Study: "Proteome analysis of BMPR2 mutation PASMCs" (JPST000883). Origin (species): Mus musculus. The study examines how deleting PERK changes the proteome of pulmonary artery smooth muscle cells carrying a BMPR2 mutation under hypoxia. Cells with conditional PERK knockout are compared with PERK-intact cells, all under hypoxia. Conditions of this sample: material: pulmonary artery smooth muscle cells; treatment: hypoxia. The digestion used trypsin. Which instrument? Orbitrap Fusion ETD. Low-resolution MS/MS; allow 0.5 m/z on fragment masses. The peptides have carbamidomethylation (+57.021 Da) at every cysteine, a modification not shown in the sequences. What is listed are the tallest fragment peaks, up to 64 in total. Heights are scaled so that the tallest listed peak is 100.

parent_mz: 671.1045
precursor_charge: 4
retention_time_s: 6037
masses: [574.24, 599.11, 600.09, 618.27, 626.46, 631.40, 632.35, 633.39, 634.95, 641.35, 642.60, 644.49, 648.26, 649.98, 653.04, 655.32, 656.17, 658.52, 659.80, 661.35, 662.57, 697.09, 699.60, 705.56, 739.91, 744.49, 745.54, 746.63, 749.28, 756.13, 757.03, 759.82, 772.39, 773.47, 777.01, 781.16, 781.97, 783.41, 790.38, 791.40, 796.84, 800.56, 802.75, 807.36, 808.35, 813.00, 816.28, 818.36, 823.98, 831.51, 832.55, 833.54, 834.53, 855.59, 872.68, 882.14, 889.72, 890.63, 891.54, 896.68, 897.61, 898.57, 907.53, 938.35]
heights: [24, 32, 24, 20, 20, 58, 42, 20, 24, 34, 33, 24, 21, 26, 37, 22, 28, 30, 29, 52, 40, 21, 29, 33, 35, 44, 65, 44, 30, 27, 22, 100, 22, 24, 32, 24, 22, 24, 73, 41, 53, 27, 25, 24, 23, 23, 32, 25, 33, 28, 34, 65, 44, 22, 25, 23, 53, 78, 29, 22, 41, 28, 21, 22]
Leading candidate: YITNTDVLEMKLEDILESINSIK
Match probability: 0.90
Other candidates: -
Modifications: none
Calculated monoisotopic mass: 2680.3881 Da
Precursor error: +0.3 ppm
Intensity explained: 13%
Cleavages seen: 5 of 22
From protein: Transmembrane emp24 domain-containing protein 5 (Tmed5, Q9CXE7)
Protein positions: 142-164
Species: Mus musculus
Residues whose order the peaks leave open: Y1-V7, L8-D14, I19-K23
Matched peaks: 574.24 (y5), 661.35 (y6), 790.38 (y7), 791.40 (y7 M+1), 807.36 (b7), 833.54 (b14++)